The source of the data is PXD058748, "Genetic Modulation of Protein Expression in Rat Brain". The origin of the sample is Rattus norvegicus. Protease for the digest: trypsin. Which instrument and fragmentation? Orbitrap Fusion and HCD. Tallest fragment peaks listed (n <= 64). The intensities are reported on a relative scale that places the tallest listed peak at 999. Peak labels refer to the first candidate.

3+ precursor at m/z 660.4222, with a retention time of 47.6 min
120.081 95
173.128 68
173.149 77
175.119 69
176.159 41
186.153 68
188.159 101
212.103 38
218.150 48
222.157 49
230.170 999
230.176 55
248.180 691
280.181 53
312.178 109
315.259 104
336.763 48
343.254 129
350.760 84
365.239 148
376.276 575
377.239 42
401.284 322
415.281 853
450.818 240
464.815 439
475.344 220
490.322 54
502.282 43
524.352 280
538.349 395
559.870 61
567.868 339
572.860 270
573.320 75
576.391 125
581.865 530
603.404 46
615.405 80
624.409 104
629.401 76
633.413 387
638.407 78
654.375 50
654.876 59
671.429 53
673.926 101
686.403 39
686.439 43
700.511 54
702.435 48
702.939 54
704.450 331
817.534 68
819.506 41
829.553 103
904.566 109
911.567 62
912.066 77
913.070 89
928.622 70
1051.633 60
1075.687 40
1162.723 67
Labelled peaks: y(1) at 376.276; y(2) at 475.344; y(3) at 576.391; y(4) at 633.413; y(5) at 704.450; y(6) at 817.534; y(7) at 904.566; y(8) at 1051.633; b(1) at 343.254; b(2) at 700.511; b(2)^2 at 350.760; b(3) at 829.553; b(3)^2 at 415.281; b(4) at 928.622; b(4)^2 at 464.815; b(5) at 1075.687; b(5)^2 at 538.349; b(6) at 1162.723; b(6)^2 at 581.865; b(7)^2 at 638.407; b(8)^2 at 673.926; b(9)^2 at 702.435; y(4)-18 at 615.405; y(5)-18 at 686.439; b(6)-18^2 at 572.860; b(7)-18^2 at 629.401; a(1) at 315.259; Imm-F at 120.081; whole tag at 230.170; b(9)^2 M+1 at 702.939
Proposed peptide: (+229.16)-LK(+229.16)EVFSIAGTVK(+229.16)
Assignment confidence: 0.99
Chemical formula: C84[13C]12H162N17[15N]3O23; Share of listed intensity explained: 64%; Cleavages seen: 11 of 11; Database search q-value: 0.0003; Precursor neutral mass: 1978.245 Da